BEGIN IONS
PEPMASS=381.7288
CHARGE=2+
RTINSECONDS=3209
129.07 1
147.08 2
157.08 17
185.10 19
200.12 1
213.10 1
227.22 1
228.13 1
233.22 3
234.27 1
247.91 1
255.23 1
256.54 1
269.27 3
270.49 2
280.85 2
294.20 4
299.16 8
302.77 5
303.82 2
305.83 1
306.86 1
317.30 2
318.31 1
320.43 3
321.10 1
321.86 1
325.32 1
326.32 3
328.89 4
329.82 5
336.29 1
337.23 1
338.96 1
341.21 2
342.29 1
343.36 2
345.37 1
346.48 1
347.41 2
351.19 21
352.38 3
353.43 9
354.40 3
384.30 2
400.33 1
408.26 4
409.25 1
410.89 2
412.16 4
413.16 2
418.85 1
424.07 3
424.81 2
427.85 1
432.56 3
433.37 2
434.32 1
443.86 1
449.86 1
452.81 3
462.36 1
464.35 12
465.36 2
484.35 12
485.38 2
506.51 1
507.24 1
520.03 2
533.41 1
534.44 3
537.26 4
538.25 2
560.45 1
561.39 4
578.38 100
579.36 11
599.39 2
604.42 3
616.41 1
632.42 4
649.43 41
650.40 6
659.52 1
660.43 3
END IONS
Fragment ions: y2 at 294.20, y3 at 351.19, y4 at 464.35, y5 at 578.38, y6 at 649.43, b2 at 185.10, b3 at 299.16, b4 at 412.16, y5-NH3 at 561.39, y6-NH3 at 632.42, b6-NH3 at 599.39, a2 at 157.08, y3 13C at 352.38, b4 13C at 413.16, y4 13C at 465.36, y5 13C at 579.36, y6 13C at 650.40
Suggested sequence: LANLGFK - high
Mods: none
Calculated mass: 761.4436 Da
Explained intensity: 64%
Bond coverage: 5 of 6
Order not shown by the fragments: F6-K7

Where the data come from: The study's record names Mesomycoplasma hyopneumoniae 232 and Mycoplasma feriruminatoris. Conditions of this sample: strain: 232; material: cells; medium: Hayflick medium without glucose with 0.5% sodium pyruvate; time: 48 h growth. Enzyme: trypsin. For these measurements the instrument was LTQ Orbitrap Velos and fragmentation was done by CID. Fragment tolerance: 0.5 m/z.